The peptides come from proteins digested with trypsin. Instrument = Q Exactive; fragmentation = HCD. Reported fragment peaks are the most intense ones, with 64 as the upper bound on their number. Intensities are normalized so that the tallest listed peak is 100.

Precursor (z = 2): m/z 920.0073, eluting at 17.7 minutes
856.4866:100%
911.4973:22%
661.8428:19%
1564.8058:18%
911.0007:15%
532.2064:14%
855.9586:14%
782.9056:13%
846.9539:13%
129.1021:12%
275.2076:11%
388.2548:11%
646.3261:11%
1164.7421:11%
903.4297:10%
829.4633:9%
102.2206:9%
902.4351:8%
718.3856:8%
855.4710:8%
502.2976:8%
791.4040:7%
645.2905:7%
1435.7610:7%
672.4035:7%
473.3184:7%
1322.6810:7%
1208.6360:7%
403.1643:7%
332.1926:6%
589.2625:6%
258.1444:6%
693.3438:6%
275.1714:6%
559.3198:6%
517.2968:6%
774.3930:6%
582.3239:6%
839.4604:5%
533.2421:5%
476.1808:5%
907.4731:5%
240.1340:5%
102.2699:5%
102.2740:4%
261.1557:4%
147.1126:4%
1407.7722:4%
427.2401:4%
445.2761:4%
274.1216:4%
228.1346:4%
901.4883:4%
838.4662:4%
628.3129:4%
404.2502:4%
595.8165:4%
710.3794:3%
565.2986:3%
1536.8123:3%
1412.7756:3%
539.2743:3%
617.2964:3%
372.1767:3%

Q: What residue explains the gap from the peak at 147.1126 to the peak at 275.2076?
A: Measured gap 128.0950 versus residue mass 128.0950: a match to lysine (K).

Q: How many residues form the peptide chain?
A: The peptide has 16 residues.

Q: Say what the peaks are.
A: y1 +K (147.1126), y2 +K (275.2076), y3 +E (404.2502), y12 (1412.7756), b4 (427.2401), b6 +HE (693.3438), b8 +TL (907.4731), b11 +TSL (1208.6360), b12 +N (1322.6810), b12 2+ (661.8428), b13 +L (1435.7610), b13 2+ (718.3856), b14 +E (1564.8058), b14 2+ (782.9056), b15 2+ +K (846.9539), y1-H2O (129.1021), b10-H2O 2+ (539.2743), b11-H2O 2+ (595.8165), b14-NH3 2+ (774.3930), a13 (1407.7722), a14 (1536.8123), precursor-H2O 2+ (911.0007), precursor-NH3 2+ (911.4973)

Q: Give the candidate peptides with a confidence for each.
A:
- AAQRHETLTSLNLEKK (firm)